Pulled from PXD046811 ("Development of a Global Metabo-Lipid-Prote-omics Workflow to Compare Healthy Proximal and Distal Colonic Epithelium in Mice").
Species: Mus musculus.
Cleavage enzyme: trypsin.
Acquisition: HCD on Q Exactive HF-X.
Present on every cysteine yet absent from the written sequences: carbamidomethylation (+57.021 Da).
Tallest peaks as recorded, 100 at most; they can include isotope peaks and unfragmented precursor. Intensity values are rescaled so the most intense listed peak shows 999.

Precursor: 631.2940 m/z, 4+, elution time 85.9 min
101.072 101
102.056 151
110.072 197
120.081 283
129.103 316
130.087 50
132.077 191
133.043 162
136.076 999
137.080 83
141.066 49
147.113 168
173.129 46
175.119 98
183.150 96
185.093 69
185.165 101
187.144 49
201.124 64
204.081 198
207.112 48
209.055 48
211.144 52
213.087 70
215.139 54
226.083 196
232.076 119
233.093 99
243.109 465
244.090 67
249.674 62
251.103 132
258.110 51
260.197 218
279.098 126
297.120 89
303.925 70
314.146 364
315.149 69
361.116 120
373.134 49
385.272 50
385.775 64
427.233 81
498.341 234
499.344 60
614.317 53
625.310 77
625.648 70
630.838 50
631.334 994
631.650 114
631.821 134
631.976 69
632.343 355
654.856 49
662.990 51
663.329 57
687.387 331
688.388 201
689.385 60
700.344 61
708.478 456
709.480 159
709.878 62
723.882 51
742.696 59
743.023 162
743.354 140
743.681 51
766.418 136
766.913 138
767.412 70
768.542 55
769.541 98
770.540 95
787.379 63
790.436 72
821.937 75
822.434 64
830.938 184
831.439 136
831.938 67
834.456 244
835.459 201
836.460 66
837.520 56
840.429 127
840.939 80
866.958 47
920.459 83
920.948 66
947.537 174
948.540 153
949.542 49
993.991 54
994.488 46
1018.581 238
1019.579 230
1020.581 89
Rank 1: YDQEFCFSHNGYHEPLPLLR (prob. 0.99)
PTMs: only the fixed ones
Molecular formula: C115H160N30O33S
Monoisotopic mass: 2521.1485 Da
Error: -0.6 ppm
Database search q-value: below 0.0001
Protein match: B box and SPRY domain-containing protein (Bspry, Q80YW5)
Location: 378-397
Protein's organism: Mus musculus
Observed mass: 2521.147 Da
Stretches of unproven order: Y1-D2, Q3-E4, F7-H9, N10-H13, P15-L16, P17-L19
Annotated peaks: 101.072 -> immonium Q, 102.056 -> immonium E, 110.072 -> immonium H, 120.081 -> immonium F, 133.043 -> immonium C(cam), 136.076 -> immonium Y, 137.080 -> immonium Y isotope, 175.119 -> y1, 249.674 -> y4^2+, 251.103 -> a2, 279.098 -> b2, 373.134 -> int. DQE, 498.341 -> y4, 499.344 -> y4 isotope, 654.856 -> y11^2+, 662.990 -> y16^3+, 663.329 -> y16^3+ isotope, 708.478 -> y6, 709.480 -> y6 isotope, 837.520 -> y7, 840.429 -> y14^2+, 920.459 -> y15^2+, 993.991 -> y16^2+, 994.488 -> y16^2+ isotope